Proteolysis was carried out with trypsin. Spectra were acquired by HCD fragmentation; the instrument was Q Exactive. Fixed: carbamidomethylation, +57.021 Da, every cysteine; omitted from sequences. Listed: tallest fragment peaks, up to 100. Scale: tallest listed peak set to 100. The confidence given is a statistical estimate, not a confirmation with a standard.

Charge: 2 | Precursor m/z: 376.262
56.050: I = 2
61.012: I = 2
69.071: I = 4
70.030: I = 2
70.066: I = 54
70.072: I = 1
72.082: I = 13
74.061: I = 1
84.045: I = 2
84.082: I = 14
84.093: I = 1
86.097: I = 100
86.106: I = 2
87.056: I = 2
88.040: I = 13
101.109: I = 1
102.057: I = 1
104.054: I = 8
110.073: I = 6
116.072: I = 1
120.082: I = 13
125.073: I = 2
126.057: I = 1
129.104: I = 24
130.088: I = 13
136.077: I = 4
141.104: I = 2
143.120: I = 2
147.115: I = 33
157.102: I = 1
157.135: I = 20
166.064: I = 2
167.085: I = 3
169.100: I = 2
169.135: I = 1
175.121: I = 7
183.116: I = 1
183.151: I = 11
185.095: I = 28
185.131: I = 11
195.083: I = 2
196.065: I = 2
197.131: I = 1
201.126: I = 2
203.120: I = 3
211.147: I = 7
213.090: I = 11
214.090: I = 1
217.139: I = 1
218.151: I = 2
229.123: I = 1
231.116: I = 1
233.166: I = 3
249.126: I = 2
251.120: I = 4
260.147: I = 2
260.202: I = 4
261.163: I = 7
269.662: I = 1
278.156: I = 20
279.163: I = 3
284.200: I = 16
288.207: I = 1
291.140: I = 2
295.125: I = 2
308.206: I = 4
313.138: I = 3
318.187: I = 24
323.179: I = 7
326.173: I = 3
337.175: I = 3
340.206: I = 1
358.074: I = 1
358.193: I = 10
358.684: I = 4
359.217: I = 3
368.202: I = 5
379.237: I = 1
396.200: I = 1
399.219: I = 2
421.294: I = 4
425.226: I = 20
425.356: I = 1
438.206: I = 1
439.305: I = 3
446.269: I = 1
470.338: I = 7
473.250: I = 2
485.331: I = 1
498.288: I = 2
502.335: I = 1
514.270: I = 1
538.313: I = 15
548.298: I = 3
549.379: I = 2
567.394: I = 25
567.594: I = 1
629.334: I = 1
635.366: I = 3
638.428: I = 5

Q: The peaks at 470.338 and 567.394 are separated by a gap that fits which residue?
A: The separation is 97.056, consistent with proline (P) at residue mass 97.053.

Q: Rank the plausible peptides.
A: IAPPIIK [0.98]

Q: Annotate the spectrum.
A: 70.066 imm(P), 84.082 imm(K-NH3), 86.097 imm(L/I), 101.109 imm(K), 129.104 y1-H2O+, 130.088 y1-NH3+, 141.104 AP-CO internal, 147.115 y1+, 157.135 a2+, 169.100 AP internal, 183.151 PI-CO internal, 185.131 b2+, 211.147 PI internal, 260.202 y2+, 284.200 y5++, 379.237 b4+, 470.338 y4+, 567.394 y5+, 638.428 y6+

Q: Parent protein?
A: DNA damage-binding protein 1 (DDB1, Q16531), residues 248 to 254; the same sequence is also encoded elsewhere (other genes: 1).

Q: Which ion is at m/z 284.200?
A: The peak at m/z 284.200 is assigned to y5++, which represents the last 5 residues (PPIIK), charge 2+.

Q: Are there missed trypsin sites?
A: Zero.